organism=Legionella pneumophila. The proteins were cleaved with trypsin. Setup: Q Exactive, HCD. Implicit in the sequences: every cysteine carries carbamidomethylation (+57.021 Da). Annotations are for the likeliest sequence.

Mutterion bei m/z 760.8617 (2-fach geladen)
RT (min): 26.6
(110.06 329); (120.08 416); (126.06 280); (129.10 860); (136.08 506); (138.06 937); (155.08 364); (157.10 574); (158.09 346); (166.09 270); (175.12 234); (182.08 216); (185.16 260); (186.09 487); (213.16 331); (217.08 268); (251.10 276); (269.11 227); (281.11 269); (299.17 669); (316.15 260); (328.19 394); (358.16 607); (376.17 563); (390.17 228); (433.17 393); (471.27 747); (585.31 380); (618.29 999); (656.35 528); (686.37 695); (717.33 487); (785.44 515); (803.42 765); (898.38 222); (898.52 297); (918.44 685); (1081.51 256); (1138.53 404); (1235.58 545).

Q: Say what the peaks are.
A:
| m/z | ion |
|---|---|
| 120.08 | F immonium |
| 129.10 | a2 |
| 136.08 | Y immonium |
| 155.08 | internal-PG |
| 157.10 | b2 |
| 158.09 | y1-NH3 |
| 175.12 | y1 |
| 186.09 | internal-AN |
| 433.17 | internal-PGYD |
| 471.27 | y5 |
| 585.31 | y6 |
| 618.29 | y12²⁺ |
| 656.35 | y7 |
| 803.42 | y8 |
| 918.44 | y9 |
| 1081.51 | y10 |
| 1138.53 | y11 |
| 1235.58 | y12 |

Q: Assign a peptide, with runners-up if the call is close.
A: GVEPGYDFANPAGAR
Probability correct: 99%

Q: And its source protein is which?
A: NADH-quinone oxidoreductase (JBJ86_04390, A0AAN5PEI8), residues 556 to 570; the same sequence is also encoded elsewhere (other genes: 5).

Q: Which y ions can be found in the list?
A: y1, y5, y6, y7, y8, y9, y10, y11 and y12.

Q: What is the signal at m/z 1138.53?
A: m/z 1138.53: y11, the last 11 residues (GYDFANPAGAR), charge 1+.

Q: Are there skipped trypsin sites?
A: No missed sites.